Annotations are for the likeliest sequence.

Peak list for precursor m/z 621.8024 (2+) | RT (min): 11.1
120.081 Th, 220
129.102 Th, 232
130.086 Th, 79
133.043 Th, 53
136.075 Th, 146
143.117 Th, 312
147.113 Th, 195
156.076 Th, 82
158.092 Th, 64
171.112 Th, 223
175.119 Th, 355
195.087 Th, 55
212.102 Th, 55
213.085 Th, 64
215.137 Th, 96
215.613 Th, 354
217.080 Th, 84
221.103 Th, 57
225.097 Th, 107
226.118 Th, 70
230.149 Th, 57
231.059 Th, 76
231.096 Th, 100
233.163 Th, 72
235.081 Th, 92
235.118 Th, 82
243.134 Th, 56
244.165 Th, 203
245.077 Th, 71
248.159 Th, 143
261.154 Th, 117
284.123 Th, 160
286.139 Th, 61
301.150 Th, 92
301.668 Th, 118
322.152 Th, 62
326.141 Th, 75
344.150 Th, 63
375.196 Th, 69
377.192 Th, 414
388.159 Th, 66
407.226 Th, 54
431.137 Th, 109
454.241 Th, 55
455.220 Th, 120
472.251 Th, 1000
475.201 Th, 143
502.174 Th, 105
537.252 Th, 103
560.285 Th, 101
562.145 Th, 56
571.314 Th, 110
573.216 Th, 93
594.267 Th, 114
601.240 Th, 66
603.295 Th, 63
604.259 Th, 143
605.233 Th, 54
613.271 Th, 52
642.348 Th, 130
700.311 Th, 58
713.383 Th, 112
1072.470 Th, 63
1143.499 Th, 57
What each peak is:
| m/z | ion |
|---|---|
| 147.113 | y1 +K |
| 261.154 | y2 +N |
| 375.196 | y3 +N |
| 472.251 | y4 +P |
| 571.314 | y5 +V |
| 642.348 | y6 +A |
| 713.383 | y7 +A |
| 1072.470 | y10 +DDE |
| 1143.499 | y11 +A |
| 171.112 | b2 +VA |
| 286.139 | b3 +D |
| 601.240 | b6 +DEA |
| 129.102 | y1-H2O |
| 130.086 | y1-NH3 |
| 454.241 | y4-H2O |
| 455.220 | y4-NH3 |
| 143.117 | a2 |
| 613.271 | parent-NH3++ |
| 326.141 | int(PNN) |
| 431.137 | int(ADDE) |
Proposed peptides:
- VADDEAAVPNNK 99%
PTMs: none
Elemental formula: C51H83N15O21
Calculated monoisotopic mass: 1241.5888 Da
Intensity explained: 40%
Protein match: L-lactate dehydrogenase B chain (Ldhb, P16125)
Protein positions: 12-23
Termini: one end was not made by the enzyme
Order not fixed by the main ion series: D4-E5

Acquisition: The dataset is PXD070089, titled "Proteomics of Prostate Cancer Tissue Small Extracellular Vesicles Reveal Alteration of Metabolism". Source organism: Mus musculus. The study compares the proteome of small extracellular vesicles isolated from orthotopic prostate tumours in nude mice with those from normal prostate tissue, to find metabolic changes linked to prostate cancer. Tumours came from implanted luciferase-labelled prostate cancer cells, and tissues were harvested after four weeks. Experimental condition: material: prostate tissue small extracellular vesicles; extract: ultracentrifugation with iodixanol density cushion. The enzyme used for digestion was trypsin. The instrument was Q Exactive HF, and the fragmentation method was HCD.